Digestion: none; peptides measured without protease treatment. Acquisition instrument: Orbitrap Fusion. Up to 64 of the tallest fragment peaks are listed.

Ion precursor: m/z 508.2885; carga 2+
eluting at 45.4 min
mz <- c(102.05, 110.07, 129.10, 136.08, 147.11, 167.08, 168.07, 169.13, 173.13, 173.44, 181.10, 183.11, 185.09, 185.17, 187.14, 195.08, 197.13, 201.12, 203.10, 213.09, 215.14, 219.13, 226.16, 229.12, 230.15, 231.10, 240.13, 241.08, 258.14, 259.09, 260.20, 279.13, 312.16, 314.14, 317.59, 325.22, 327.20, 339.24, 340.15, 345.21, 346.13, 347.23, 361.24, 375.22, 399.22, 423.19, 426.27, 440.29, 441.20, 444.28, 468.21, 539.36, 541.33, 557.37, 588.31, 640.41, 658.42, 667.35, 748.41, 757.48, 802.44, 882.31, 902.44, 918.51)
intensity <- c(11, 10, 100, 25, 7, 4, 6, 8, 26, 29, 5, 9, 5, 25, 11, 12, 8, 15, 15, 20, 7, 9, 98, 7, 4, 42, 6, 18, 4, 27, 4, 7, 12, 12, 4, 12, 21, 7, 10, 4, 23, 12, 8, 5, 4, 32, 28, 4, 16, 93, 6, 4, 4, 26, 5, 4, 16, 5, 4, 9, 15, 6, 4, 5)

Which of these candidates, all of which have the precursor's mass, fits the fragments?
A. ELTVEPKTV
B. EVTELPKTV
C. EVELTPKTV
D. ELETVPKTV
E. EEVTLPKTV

E: EEVTLPKTV.

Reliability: very strong, 99%
Marked peaks:
- 102.05: a1
- 201.12: y2-H2O
- 219.13: y2
- 231.10: a2
- 241.08: b2-H2O
- 259.09: b2
- 327.20: internal-PKT
- 339.24: internal-LPK
- 340.15: b3-H2O
- 347.23: y3
- 399.22: b7²⁺
- 426.27: y4-H2O
- 440.29: internal-TLPK
- 441.20: b4-H2O
- 444.28: y4
- 539.36: y5-H2O
- 557.37: y5
- 640.41: y6-H2O
- 658.42: y6
- 757.48: y7